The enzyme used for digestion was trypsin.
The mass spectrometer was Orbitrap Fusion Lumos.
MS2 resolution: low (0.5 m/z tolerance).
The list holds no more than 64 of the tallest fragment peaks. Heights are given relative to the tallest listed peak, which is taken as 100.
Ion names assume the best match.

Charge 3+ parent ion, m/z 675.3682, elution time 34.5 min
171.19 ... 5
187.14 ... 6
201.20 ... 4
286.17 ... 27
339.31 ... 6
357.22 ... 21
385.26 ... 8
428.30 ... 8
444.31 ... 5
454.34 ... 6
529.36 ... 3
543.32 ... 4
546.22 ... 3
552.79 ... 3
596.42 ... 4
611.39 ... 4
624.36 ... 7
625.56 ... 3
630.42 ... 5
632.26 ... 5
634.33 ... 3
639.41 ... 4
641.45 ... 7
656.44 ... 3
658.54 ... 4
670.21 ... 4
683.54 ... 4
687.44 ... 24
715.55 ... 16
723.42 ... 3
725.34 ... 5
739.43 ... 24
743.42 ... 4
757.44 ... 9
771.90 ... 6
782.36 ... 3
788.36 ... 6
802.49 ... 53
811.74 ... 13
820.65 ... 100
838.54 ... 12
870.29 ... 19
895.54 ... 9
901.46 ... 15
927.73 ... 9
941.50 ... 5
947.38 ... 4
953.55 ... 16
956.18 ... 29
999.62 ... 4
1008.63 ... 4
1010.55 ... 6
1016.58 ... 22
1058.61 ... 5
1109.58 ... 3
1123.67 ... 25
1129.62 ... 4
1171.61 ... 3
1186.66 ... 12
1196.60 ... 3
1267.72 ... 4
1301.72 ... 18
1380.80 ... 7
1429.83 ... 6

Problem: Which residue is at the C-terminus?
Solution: Lysine, symbol K.

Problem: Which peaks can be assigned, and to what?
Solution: y16^2+ = 820.65 | y8 = 802.49 | y19^2+ = 956.18 | b3 = 286.17 | b11 = 1123.67 | y7 = 687.44 | y10 = 1016.58 | a4 = 357.22 | y17^2+ = 870.29 | y13 = 1301.72 | y14^2+ = 715.55 | y9 = 901.46 | y16-18^2+ = 811.74 | b8 = 838.54 | y12 = 1186.66 | b9 = 895.54 | y18^2+ = 927.73 | b4 = 385.26 | y15^2+ = 771.90 | y14 = 1429.83 | a5 = 454.34 | y3^2+ = 187.14 | y6 = 630.42 | b2 = 171.19 | y4 = 444.31 | b10 = 1008.63 | y11 = 1129.62 | b7 = 723.42

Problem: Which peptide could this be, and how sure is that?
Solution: IGDVPLKDGIDVDGGEALLK, probability 99%

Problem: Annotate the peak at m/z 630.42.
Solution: m/z 630.42, ion y6, the last 6 residues (GEALLK), charge 1+.

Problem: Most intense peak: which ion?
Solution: The ion observed at m/z 820.65 is y16^2+. It represents the last 16 residues (PLKDGIDVDGGEALLK), charge 2+.

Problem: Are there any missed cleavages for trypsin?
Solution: Yes, 1; the enzyme did not cut after K7.